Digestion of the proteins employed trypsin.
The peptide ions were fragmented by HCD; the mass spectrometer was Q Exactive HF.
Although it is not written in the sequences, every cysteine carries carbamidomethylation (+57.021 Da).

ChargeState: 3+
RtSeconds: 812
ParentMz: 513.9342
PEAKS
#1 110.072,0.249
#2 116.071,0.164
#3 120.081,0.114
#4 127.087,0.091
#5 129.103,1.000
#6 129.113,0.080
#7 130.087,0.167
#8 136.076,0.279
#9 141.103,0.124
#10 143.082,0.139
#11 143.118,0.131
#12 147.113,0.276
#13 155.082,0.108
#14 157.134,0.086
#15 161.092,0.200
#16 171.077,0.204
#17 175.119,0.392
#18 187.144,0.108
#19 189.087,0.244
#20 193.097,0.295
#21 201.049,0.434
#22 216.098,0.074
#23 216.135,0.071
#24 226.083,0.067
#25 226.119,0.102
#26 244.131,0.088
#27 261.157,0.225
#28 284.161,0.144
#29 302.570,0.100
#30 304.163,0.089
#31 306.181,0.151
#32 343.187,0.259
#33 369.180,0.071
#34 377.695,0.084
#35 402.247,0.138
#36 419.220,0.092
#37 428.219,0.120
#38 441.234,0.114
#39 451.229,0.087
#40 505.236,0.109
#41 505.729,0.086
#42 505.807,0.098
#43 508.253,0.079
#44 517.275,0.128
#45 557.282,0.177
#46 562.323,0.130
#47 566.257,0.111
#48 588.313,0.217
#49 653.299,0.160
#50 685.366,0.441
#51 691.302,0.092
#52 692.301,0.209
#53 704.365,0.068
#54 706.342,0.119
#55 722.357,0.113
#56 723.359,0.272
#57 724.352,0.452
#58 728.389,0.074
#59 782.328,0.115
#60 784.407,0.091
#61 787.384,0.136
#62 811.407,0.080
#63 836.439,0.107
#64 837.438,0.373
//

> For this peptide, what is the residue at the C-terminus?
Arginine [R].

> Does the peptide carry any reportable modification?
No modifications to list.

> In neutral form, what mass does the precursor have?
In daltons, 1538.781, from (m/z − 1.00728) × 3.

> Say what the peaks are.
175.119 (y1+), 402.247 (y3+), 517.275 (y4+), 588.313 (y5+), 685.366 (y6+), 343.187 (y6++), 377.695 (b7++), 428.219 (b8++), 369.180 (b7-NH3++), 419.220 (b8-H2O++), 129.113 (Imm-R)

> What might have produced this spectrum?
KGDREPATPADVQR 99%

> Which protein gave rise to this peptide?
T-complex protein 1 subunit gamma (GEV33_011656, A0A8J6L8R5), residues 126 to 139.